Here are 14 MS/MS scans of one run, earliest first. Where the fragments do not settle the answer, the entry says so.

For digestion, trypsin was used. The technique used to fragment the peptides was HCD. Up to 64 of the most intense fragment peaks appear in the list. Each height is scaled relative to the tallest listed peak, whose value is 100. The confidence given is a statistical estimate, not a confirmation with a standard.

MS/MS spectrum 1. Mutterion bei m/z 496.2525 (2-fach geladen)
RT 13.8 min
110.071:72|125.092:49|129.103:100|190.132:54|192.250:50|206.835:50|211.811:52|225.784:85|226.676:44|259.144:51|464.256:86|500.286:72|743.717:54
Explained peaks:
464.256	y4
129.103	y1-H2O
110.071	immonium H
Best hit: KHDFPGYK, low, 55%
Neutral mass: 990.490 Da

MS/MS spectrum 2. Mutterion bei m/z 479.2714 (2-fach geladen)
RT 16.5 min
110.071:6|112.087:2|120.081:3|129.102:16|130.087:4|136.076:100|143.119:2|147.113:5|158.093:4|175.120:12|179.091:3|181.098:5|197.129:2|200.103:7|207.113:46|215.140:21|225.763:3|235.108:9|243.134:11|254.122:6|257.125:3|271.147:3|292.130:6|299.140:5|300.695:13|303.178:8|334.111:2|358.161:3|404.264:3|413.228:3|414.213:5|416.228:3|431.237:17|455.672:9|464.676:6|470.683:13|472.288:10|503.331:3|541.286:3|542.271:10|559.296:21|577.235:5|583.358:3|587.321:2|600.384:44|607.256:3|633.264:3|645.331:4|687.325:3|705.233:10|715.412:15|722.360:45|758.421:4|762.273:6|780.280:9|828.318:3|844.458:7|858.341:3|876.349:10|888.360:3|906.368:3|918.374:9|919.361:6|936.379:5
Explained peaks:
147.113	y1 +K
404.264	y3 +TR
503.331	y4 +V
600.384	y5 +P
300.695	y5²⁺
715.412	y6 +D
844.458	y7 +E
243.134	b2 +LE
358.161	b3 +D
129.102	y1-H2O
130.087	y1-NH3
583.358	y5-NH3
414.213	y7-NH3²⁺
215.140	a2
112.087	immonium R-NH3
Best hit: LEDPVTRK, high, 95%
Neutral mass: 956.528 Da

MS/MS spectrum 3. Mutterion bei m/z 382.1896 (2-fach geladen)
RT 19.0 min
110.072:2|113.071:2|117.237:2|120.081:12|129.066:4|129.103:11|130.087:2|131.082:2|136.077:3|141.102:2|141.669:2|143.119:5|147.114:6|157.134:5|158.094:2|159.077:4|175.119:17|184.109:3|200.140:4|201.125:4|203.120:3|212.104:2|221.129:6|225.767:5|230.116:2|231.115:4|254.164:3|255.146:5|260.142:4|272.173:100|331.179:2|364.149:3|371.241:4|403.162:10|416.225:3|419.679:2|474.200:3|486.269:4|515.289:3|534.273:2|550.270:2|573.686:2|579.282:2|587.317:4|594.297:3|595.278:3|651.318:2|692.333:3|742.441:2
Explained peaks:
175.119	y1 +R
272.173	y2 +P
534.273	y4 +FD
692.333	y6 +GT
129.066	b2 +AG
230.116	b3 +T
158.094	y1-NH3
254.164	y2-H2O
255.146	y2-NH3
212.104	b3-H2O
474.200	b5-H2O
131.082	int GT-CO
159.077	int GT
364.149	int TFD
120.081	immonium F
Best hit: AGTFDPR, moderate, 65%
Neutral mass: 762.365 Da

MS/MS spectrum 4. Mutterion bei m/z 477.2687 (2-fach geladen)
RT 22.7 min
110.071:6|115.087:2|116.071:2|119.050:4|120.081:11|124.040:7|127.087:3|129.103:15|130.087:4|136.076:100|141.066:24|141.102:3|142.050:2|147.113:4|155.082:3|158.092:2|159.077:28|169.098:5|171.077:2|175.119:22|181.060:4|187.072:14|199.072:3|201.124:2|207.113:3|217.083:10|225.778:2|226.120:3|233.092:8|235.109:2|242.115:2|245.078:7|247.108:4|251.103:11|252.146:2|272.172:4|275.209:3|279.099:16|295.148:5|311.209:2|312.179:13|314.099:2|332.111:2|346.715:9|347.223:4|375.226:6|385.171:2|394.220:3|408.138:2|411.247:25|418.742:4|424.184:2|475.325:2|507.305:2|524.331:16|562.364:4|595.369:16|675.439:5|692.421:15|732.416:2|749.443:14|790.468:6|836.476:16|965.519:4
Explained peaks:
147.113	y1 +K
275.209	y2 +K
475.325	y4 +SL
562.364	y5 +S
675.439	y6 +L
790.468	y7 +D
279.099	b2 +YD
129.103	y1-H2O
130.087	y1-NH3
251.103	a2
136.076	immonium Y
Best hit: YDLSSLKK, high, 90%
Neutral mass: 952.523 Da

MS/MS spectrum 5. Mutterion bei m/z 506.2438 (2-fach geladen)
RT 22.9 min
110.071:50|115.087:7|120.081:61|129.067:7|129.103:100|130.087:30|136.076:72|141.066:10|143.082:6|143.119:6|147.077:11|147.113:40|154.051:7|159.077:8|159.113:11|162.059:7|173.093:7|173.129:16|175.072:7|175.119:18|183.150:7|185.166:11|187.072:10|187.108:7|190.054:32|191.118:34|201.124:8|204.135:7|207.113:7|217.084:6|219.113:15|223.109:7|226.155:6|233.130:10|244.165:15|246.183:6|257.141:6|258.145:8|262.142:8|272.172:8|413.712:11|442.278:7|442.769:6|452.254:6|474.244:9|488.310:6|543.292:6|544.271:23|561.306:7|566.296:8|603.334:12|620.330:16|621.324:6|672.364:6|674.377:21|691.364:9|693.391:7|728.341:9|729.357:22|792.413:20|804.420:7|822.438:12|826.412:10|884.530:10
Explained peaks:
147.113	y1 +K
262.142	y2 +D
693.391	y6
822.438	y7 +E
190.054	b1 +(+42.01)-M(+15.99)
129.103	y1-H2O
130.087	y1-NH3
804.420	y7-H2O
162.059	a1
474.244	precursor-CH4SO²⁺
120.081	immonium F
Best hit: (+42.01)-M(+15.99)EGFKVDK, low, 60%
Neutral mass: 1010.473 Da

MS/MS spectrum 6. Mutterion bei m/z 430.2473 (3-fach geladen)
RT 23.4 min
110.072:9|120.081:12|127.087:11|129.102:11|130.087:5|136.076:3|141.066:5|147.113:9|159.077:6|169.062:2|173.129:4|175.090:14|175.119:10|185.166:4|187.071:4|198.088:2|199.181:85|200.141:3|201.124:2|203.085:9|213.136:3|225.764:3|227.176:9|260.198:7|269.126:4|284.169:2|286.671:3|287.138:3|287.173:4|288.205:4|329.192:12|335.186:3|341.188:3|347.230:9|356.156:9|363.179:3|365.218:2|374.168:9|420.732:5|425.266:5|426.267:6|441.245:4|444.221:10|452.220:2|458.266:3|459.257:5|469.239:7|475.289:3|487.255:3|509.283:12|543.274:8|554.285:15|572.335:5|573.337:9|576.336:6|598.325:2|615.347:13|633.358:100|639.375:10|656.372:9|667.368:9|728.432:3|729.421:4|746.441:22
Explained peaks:
147.113	y1 +K
284.169	y2 +H
341.188	y3 +G
509.283	y5 +PA
554.285	b4
667.368	b5 +I
129.102	y1-H2O
130.087	y1-NH3
639.375	a5
110.072	immonium H
Best hit: RPWNIIPAGHK, low, 55%; or RPWNILPAGHK, very low, 25%
The sequence fits with Ile and with Leu.
Neutral mass: 1287.720 Da

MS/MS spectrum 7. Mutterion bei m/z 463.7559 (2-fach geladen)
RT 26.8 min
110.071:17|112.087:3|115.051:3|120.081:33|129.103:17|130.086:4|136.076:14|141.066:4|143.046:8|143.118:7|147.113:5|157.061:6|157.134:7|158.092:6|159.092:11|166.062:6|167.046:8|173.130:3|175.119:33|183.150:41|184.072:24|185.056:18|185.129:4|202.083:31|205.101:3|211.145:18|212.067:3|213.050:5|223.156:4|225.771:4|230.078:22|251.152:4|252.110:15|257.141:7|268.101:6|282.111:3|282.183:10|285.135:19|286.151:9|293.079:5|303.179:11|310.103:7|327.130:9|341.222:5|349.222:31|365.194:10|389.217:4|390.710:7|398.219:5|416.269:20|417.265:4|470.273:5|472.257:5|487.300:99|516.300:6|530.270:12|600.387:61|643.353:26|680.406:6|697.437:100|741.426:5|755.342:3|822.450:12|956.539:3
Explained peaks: no ion series assigned
Best hit: no peptide assigned
Neutral mass: 925.497 Da

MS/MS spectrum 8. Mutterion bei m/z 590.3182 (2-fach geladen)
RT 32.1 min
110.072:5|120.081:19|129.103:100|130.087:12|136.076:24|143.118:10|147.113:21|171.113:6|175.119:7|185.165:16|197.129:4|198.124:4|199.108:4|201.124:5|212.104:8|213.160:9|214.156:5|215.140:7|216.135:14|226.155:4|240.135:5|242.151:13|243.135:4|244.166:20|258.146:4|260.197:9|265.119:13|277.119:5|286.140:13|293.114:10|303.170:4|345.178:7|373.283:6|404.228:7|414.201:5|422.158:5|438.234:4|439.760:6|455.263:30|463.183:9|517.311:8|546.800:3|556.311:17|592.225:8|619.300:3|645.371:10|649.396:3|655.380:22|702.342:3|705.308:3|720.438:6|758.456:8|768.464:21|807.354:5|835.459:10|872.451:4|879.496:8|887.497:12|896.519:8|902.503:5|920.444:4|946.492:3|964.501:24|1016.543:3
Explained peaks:
147.113	y1 +K
260.197	y2 +L
373.283	y3 +L
835.459	y7
964.501	y8 +E
546.800	y9²⁺ +K
216.135	b2 +SK
345.178	b3 +E
807.354	b7
920.444	b8 +L
129.103	y1-H2O
130.087	y1-NH3
946.492	y8-H2O
198.124	b2-H2O
199.108	b2-NH3
463.183	int EEFG
120.081	immonium F
Best hit: SKEEFGELLK, high, 90%
Neutral mass: 1178.622 Da
Probable co-eluting peptide: YEELQITAGR (2+, m/z 590.30): y1 175.119, b2 293.114, y4 404.228, b3 422.158, y5 517.311, y6 645.371, y7 758.456, y8 887.497, y9 1016.543

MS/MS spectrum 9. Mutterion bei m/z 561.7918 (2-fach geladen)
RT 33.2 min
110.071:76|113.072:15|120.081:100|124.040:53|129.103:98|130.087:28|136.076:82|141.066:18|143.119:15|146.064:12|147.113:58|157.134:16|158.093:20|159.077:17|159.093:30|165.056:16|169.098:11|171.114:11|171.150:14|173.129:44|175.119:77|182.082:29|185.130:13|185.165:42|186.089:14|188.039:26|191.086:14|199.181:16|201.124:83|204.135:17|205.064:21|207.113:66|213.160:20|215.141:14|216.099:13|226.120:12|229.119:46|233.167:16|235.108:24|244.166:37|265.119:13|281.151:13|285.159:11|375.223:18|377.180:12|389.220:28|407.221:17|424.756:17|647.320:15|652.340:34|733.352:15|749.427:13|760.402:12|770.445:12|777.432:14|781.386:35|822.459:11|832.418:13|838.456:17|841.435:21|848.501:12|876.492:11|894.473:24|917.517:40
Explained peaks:
175.119	y1 +R
377.180	y3 +SD
652.340	y5 +FK
781.386	y6 +E
894.473	y7 +L
229.119	b2 +DL
158.093	y1-NH3
201.124	a2
120.081	immonium F
Best hit: DLLEFKSDR, moderate, 70%
Neutral mass: 1121.569 Da

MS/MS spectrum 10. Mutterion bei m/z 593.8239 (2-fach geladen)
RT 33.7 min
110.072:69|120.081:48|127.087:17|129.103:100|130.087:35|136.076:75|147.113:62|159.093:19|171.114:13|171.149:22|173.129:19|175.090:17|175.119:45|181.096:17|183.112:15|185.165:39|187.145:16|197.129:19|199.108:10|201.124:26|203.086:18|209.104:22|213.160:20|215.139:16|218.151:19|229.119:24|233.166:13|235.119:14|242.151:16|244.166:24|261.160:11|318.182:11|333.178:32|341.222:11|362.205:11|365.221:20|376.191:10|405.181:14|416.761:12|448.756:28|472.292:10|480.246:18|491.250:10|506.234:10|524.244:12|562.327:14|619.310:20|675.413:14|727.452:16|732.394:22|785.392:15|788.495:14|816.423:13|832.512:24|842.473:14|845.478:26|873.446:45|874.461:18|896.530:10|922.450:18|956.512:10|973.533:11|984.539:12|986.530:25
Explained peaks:
175.119	y1 +R
816.423	y8
873.446	y9 +G
986.530	y10 +L
201.124	b2 +VT
183.112	b2-H2O
173.129	a2
Best hit: VTLGGGELVEGR, moderate, 80%
Neutral mass: 1185.633 Da

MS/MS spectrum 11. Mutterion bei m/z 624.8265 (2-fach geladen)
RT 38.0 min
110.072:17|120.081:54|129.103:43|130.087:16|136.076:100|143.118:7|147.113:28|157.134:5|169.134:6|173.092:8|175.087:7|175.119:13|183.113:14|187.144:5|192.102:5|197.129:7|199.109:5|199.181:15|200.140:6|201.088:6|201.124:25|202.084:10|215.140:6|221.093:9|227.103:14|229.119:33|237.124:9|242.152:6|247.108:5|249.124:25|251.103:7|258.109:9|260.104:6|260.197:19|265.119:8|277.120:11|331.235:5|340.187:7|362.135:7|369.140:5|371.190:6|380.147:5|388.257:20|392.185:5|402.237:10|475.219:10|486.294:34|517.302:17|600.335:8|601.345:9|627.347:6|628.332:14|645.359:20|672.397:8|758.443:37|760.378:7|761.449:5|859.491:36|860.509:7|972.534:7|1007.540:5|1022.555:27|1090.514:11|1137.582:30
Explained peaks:
147.113	y1 +K
260.197	y2 +I
486.294	y4 +PE
672.397	y6 +SV
972.534	y9 +SNV
277.120	b2 +FE
129.103	y1-H2O
130.087	y1-NH3
249.124	a2
340.187	int PEI
120.081	immonium F
Best hit: FESNVSVPEIK, moderate, 80%
Neutral mass: 1247.638 Da

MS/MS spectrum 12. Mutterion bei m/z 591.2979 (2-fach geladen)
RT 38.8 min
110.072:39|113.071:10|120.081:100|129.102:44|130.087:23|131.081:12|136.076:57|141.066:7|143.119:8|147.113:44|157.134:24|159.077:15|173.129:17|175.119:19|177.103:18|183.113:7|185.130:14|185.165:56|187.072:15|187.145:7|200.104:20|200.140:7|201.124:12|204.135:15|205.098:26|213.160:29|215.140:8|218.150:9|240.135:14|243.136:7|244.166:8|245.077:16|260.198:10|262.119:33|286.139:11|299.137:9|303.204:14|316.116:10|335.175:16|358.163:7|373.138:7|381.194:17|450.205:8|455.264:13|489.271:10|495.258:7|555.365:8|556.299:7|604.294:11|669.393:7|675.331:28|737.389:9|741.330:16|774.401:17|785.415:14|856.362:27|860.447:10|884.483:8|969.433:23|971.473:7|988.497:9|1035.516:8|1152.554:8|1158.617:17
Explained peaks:
147.113	y1 +K
335.175	y3 +GM
450.205	y4 +D
741.330	y7 +GAY
856.362	y8 +D
969.433	y9 +I
213.160	b2 +LV
129.102	y1-H2O
130.087	y1-NH3
185.165	a2
286.139	int IDG
136.076	immonium Y
Best hit: LVIDGAYDGMK, high, 90%
Neutral mass: 1180.581 Da
Probable co-eluting peptide: FGGFVADADVGK (2+, m/z 591.79): y2 204.135, b2 205.098, b3 262.119, y3 303.204, y5 489.271, y6 604.294, y7 675.331, y8 774.401, y11 1035.516

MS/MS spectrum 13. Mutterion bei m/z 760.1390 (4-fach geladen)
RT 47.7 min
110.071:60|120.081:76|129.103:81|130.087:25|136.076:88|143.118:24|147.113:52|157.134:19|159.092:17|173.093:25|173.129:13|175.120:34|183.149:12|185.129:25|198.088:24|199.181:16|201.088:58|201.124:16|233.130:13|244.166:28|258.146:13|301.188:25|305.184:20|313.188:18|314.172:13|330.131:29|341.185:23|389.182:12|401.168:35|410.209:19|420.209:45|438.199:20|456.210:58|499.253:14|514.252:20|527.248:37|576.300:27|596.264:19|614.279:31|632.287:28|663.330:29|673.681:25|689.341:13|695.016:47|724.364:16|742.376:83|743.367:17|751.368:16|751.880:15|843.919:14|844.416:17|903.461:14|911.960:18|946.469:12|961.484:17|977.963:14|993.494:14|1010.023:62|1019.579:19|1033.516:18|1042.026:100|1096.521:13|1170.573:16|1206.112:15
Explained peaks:
147.113	y1 +K
911.960	y16²⁺
993.494	y17²⁺ +Y
1042.026	y18²⁺ +P
695.016	y18³⁺
1206.112	y22²⁺
742.376	y27⁴⁺
201.088	b2 +AE
330.131	b3 +E
401.168	b4 +A
514.252	b5 +L
129.103	y1-H2O
130.087	y1-NH3
596.264	y5-NH3
1010.023	y18-CH4SO²⁺
1033.516	y18-NH3²⁺
173.093	a2
258.146	int SGL
314.172	int EAL
136.076	immonium Y
Best hit: AEEALLASGLPYTIVRPGGM(+15.99)ERPTDSYK, high, 90%
Neutral mass: 3036.527 Da

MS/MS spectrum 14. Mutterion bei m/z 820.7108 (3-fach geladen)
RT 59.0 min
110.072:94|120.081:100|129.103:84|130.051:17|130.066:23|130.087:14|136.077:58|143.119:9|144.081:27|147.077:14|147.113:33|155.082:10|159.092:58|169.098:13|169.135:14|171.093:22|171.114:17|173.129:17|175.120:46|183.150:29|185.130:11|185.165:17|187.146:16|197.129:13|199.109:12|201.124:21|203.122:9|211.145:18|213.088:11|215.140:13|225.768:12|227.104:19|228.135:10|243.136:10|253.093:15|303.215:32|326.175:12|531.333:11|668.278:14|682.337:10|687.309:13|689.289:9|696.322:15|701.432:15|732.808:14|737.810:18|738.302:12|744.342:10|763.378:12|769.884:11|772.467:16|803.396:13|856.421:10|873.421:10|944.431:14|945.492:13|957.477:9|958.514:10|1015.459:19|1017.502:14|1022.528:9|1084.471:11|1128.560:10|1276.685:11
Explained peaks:
175.120	y1 +R
303.215	y2 +K
531.333	y4 +LD
701.432	y6 +AV
772.467	y7 +A
1276.685	y12
769.884	y14²⁺ +FD
120.081	immonium F
159.092	immonium W
Best hit: GTDTM(+15.99)DVWFDSGSSWAAVLDKR, high, 85%
Neutral mass: 2459.111 Da